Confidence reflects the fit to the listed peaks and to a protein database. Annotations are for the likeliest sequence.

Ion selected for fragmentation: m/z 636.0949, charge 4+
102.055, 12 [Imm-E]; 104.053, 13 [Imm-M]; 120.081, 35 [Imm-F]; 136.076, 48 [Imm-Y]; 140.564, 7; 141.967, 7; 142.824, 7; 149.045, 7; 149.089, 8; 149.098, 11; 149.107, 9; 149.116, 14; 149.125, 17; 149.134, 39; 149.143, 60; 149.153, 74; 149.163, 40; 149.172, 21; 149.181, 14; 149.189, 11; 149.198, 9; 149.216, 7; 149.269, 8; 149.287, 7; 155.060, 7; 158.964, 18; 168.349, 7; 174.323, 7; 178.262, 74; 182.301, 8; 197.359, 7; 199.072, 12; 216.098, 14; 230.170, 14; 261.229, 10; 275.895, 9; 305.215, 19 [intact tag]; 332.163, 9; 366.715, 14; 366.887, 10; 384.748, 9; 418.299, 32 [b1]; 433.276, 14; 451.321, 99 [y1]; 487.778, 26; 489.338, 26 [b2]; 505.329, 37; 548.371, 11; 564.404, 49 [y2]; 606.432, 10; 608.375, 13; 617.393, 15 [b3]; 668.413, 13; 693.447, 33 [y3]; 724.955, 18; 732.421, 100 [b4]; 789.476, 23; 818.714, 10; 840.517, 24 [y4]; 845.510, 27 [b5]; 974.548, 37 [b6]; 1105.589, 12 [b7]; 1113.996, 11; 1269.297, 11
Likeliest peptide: (tmtpro)-IAQDLEMYGVNYFEIK(tmtpro)
ID confidence: 99%
Modified residues: a TMTpro tag on the N-terminus and a TMTpro tag on K16 | Elemental formula: C105[13C]14H183N21[15N]4O33S | Monoisotopic mass: 2540.3482 Da | Error: +0.9 ppm | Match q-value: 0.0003 | Protein: Radixin (Rdx, P26043) | Taxon: Mus musculus | Neutral mass: 2540.350 Da | Residues whose order the peaks leave open: Y8-Y12

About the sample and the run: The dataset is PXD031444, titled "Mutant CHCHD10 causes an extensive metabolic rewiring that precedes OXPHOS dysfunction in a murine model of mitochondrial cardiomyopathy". Source organism: Mus musculus. Enzymatic digestion was performed using trypsin. Mass spectrometer Orbitrap Fusion Lumos, fragmentation HCD.